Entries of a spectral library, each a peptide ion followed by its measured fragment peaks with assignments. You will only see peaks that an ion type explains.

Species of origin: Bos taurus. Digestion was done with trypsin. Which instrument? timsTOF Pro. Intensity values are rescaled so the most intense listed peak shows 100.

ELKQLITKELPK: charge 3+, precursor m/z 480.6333
353.214	5	b(3)-H2O
355.238	5	internal-QLI
358.223	6	y(6)^2
370.244	10	internal-LKQ
371.234	16	b(3)
437.619	12	y(11)^3
474.630	100	parent-H2O^3
482.269	5	b(4)-NH3
486.295	10	y(4)
499.285	6	b(4)
526.829	5	y(9)-NH3^2
533.312	5	b(9)-H2O^2
535.338	9	y(9)^2
584.378	8	a(5)
589.858	12	b(10)-H2O^2
590.376	5	y(10)-H2O^2
594.360	41	b(5)-H2O
598.867	13	b(10)^2
599.389	5	y(10)^2
612.371	24	b(5)
614.391	17	y(5)
697.418	7	y(6)-H2O
715.433	41	y(6)
Probability correct: 99%

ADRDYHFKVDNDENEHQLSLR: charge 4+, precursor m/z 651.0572
453.195	24	b(7)^2
458.201	47	b(4)
488.324	38	y(4)
517.246	28	b(8)^2
517.748	30	b(8)^2 iso1
573.914	25	b(14)^3
615.301	33	y(15)^3
616.378	51	y(5)
624.296	16	b(10)^2
624.802	21	b(10)^2 iso1
646.800	95	parent-NH3^4
647.053	100	parent-NH3^4 iso1
705.300	32	b(17)^3
735.331	18	y(12)^2
753.435	20	y(6)
758.318	22	b(6)
776.343	19	y(13)-NH3^2
784.871	42	y(13)^2
924.887	24	b(15)^2
Probability correct: 99%